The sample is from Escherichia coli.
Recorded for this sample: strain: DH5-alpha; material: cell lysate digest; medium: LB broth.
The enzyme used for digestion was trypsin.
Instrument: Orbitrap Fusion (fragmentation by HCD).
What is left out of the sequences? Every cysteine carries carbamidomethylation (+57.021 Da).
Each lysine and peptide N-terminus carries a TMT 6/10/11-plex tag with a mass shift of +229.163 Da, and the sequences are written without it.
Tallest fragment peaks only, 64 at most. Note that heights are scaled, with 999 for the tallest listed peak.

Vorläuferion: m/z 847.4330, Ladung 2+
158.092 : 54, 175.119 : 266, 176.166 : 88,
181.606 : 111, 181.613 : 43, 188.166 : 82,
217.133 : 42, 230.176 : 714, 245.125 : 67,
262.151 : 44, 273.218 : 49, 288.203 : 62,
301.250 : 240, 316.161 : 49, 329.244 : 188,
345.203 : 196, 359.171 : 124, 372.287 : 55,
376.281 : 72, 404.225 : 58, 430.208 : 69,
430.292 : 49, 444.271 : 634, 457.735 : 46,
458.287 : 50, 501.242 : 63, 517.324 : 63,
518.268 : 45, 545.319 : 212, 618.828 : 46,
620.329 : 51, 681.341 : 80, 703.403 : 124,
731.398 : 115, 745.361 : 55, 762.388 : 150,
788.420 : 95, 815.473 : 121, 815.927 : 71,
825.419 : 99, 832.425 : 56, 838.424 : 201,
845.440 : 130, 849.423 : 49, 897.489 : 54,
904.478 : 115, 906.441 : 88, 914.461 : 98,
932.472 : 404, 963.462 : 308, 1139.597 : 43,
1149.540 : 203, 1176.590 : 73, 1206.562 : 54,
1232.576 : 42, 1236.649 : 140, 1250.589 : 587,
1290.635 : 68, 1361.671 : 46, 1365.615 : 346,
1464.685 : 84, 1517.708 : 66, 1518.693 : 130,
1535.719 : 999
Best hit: VDTWGGSPFNAASR 99%
PTMs: only the fixed ones; Molecular formula: C72[13C]4H113N20[15N]O23; Mass error: +5.4 ppm; Bond coverage: 12 of 13; Protein's organism: Escherichia coli; Neutral mass: 1692.851 Da; Termini: one end was not made by the enzyme
Annotated peaks: 175.12 y1, 262.15 y2, 404.23 y4, 518.27 y5, 762.39 y7, 849.42 y8, 906.44 y9, 963.46 y10, 1149.54 y11, 1250.59 y12, 1365.62 y13, 329.24 b1, 444.27 b2, 545.32 b3, 731.40 b4, 788.42 b5, 845.44 b6, 932.47 b7, 1176.59 b9, 1290.64 b10, 1361.67 b11, 158.09 y1-17, 245.13 y2-17, 316.16 y3-17, 501.24 y5-17, 745.36 y7-17, 1232.58 y12-18, 914.46 b7-18, 301.25 a1, 517.32 a3, 703.40 a4, 904.48 a7, 838.42 parent-18^2+, 359.17 int PFN, 430.21 int PFNA